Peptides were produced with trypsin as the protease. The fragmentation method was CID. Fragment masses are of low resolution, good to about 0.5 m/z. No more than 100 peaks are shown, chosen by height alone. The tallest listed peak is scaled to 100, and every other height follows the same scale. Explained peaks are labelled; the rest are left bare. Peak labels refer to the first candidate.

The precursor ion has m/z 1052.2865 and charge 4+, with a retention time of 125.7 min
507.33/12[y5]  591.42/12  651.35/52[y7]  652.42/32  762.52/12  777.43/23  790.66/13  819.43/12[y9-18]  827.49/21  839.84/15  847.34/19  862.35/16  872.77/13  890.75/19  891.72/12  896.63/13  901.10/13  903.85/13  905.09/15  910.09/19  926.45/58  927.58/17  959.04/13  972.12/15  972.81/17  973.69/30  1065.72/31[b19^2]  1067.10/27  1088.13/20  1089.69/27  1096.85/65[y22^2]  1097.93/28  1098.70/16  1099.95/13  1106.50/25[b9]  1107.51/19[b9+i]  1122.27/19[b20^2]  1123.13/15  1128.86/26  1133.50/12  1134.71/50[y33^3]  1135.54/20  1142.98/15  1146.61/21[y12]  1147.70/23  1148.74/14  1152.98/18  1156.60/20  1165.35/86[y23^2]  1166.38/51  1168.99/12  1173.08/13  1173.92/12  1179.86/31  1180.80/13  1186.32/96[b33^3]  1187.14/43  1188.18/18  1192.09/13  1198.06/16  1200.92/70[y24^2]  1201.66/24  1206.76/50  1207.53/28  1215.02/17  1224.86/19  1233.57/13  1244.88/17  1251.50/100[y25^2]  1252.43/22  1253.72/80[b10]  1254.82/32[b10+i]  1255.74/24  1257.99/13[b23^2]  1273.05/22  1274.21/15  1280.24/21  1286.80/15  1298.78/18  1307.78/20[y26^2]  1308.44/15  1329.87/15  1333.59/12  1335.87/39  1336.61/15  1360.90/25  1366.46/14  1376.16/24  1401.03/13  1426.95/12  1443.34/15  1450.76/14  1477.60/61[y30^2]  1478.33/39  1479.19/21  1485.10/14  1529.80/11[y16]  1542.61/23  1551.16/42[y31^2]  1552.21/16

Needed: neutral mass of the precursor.
Take the m/z, subtract 1.00728, multiply what remains by 4, and you get 4205.117 Da.

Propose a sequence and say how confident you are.
YLLSITDHYFPGANLTAHDIIASYAGVRPLVADGSSSEGK (99%)

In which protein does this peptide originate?
Glycerol-3-phosphate dehydrogenase (glpD, Q6MR87, Bdellovibrio bacteriovorus), residues 316 to 355.

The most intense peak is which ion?
m/z 1251.50 is identified as y25^2, representing the last 25 residues (TAHDIIASYAGVRPLVADGSSSEGK), charge 2+.

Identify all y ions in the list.
y5, y7, y12, y16, y22, y23, y24, y25, y26, y30, y31 and y33.